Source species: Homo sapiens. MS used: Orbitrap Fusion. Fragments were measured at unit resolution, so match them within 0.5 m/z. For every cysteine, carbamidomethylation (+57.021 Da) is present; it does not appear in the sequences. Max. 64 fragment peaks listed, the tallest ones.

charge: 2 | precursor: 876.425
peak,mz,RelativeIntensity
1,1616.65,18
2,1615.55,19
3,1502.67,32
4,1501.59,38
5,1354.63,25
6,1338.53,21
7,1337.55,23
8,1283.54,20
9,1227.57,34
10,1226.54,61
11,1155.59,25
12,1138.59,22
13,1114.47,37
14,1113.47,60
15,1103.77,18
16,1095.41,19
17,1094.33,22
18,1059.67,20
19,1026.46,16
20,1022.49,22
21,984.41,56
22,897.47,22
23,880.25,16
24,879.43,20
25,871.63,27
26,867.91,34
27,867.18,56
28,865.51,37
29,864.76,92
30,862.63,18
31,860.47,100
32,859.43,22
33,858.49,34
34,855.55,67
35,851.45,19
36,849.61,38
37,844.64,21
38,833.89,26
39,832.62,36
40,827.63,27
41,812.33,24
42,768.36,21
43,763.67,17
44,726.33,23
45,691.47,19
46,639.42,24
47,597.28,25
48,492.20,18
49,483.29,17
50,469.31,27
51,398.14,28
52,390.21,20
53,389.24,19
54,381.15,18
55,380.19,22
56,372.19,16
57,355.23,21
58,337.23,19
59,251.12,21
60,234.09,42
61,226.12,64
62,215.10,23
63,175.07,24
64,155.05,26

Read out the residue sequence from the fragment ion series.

The precursor, m/z 876.425 with charge state 2+, has neutral mass 1750.835 Da.

We read the y series from the C-terminus, starting from water plus a proton (19.018):
y? 155.05: +136.03 = an open gap
y? 226.12: +71.07 = A
y? 355.23: +129.11 = E
y? 469.31: +114.08 = N
y? 597.28: +127.97 = K/Q
y? 726.33: +129.05 = E
y? 855.55: +129.22 = E
y? 984.41: +128.86 = E
y? 1113.47: +129.06 = E
y? 1226.54: +113.07 = L/I
y? 1354.63: +128.09 = K/Q
y? 1501.59: +146.96 = F
y? 1615.55: +113.96 = N
From the final y ion to the full peptide (MH+): 136.29 = an open gap

Take a proton (1.007) as the start and read the b series from the N-terminus:
b2 251.12: +250.11 = possibly H + L/I, or S + Y
b3 398.14: +147.02 = F
b5 639.42: +241.28 = possibly K/Q + L/I
b6 768.36: +128.94 = E
b7 897.47: +129.11 = E
b8 1026.46: +128.99 = E
b9 1155.59: +129.13 = E
b10 1283.54: +127.95 = K/Q

That gives [136.29 Da]NF(K/Q)LEEEE(K/Q)NEA[136.03 Da]; these steps do not settle the rest. Read L as L or I.

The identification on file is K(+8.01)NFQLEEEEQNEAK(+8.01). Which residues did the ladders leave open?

Gap 136.29 -> K(+8.01) (136.109)
Gap 136.03 -> K(+8.01) (136.109)
Its calculated mass is 1750.834 Da, and the precursor gives 1750.835.

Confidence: 0.99
Peak assignments: y1 = 155.05; y2 = 226.12; b2-NH3 = 234.09; b2 = 251.12; y3-H2O = 337.23; y3 = 355.23; b3-H2O = 380.19; b3 = 398.14; y4 = 469.31; y5 = 597.28; b5 = 639.42; y6 = 726.33; b6 = 768.36; y7 = 855.55; p-H2O++ = 867.18; b7-H2O = 879.43; b7 = 897.47; y8 = 984.41; b8 = 1026.46; y9 = 1113.47; y9 isotope = 1114.47; b9-NH3 = 1138.59; b9 = 1155.59; y10 = 1226.54; y10 isotope = 1227.57; b10 = 1283.54; y11-NH3 = 1337.55; y11-NH3 isotope = 1338.53; y11 = 1354.63; y12 = 1501.59; y12 isotope = 1502.67; y13 = 1615.55; y13 isotope = 1616.65